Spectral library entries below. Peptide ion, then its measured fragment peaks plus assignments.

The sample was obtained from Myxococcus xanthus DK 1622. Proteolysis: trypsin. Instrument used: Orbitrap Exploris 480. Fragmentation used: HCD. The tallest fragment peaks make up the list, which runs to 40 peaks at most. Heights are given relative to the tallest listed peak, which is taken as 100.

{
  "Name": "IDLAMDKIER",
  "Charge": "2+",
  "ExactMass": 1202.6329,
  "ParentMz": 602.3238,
  "peak_list": [[253.093,10],[259.075,21],[263.138,11],[277.085,37],[300.156,19,"internal DLA"],[304.162,9,"y2"],[328.112,16],[342.202,34,"b3"],[361.198,14],[392.111,36],[396.207,14,"y6++"],[402.128,13],[413.241,12,"b4"],[417.247,10,"y3"],[431.726,39,"y7++"],[448.230,20],[488.268,97,"y8++"],[533.217,24],[535.262,75],[545.341,34,"y4"],[545.782,67,"y9++"],[546.276,29],[569.743,50],[583.732,10],[593.229,11],[593.317,10,"p-H2O++"],[660.368,42,"y5"],[664.305,60],[733.403,9],[791.408,81,"y6"],[811.372,71],[862.445,82,"y7"],[926.400,100],[975.529,39,"y8"],[1037.430,11],[1055.442,24],[1065.427,38],[1090.558,38,"y9"],[1093.536,8],[1094.541,11]]
}
P(correct): 99%

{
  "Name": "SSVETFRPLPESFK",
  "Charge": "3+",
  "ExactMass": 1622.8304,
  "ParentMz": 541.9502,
  "peak_list": [[256.129,19,"b3-H2O"],[294.181,11,"y2"],[314.134,3,"internal PES"],[357.175,3],[381.213,15,"y3"],[458.223,3],[471.267,3],[513.314,31],[534.271,4,"internal ETFR"],[535.948,4,"p-H2O+++"],[536.283,6,"p-H2O+++ 13C"],[560.811,10,"y9++"],[607.309,17,"y5"],[611.335,48,"y10++"],[626.399,6],[633.334,3],[666.851,17,"y11-H2O++"],[675.856,100,"y11++"],[716.390,5,"y12-H2O++"],[725.390,76,"y12++"],[727.447,10],[744.407,5],[759.900,5,"y13-H2O++"],[768.908,23,"y13++"],[769.406,24,"y13++ 13C"],[773.899,5],[817.446,9,"y7"],[841.460,2],[842.468,5],[843.469,7],[899.494,39],[970.502,4],[971.493,4],[1057.528,5],[1069.577,4],[1070.564,3],[1156.604,4],[1204.602,4],[1221.662,2,"y10"],[1303.675,3]]
}
P(correct): 99%